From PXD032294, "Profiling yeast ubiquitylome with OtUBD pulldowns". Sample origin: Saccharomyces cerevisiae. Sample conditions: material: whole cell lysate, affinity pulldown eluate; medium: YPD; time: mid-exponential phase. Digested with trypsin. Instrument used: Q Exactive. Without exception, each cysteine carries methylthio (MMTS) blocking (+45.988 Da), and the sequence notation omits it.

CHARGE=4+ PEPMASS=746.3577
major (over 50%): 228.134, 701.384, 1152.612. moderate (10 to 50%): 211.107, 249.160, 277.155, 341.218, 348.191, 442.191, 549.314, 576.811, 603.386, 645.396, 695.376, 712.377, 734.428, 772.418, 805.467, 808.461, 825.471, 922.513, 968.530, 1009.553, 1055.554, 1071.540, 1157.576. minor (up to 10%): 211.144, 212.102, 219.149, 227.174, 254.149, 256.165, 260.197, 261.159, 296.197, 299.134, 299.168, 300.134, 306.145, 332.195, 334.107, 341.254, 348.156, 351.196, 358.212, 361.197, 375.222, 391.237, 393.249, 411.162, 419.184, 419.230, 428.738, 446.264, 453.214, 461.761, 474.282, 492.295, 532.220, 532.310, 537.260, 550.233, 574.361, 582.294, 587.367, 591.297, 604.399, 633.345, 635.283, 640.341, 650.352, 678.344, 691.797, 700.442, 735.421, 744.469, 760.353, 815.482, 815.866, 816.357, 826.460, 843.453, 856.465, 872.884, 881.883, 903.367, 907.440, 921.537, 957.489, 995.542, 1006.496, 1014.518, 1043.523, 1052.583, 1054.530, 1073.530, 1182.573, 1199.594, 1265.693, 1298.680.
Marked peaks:
492.30: y4
549.31: y5 +G
712.38: y6 +Y
825.47: y7 +L
922.51: y8 +P
461.76: y8^2
1009.55: y9 +S
453.21: b4
635.28: b11^2
881.88: b15^2
474.28: y4-18
211.11: b2-18
691.80: b12-18^2
815.87: b14-18^2
816.36: b14-17^2
872.88: b15-18^2
Top hit: DLSHM(ox)VGHFQTMFTNPNSPLYGAVFR
Conf.: likely
Lower-ranked matches: DLSHMVGHFQTM(ox)FTNPNSPLYGAVFR (long shot)
The site of the modification is ambiguous.
Protein's organism: Saccharomyces cerevisiae
Neutral mass: 2981.402 Da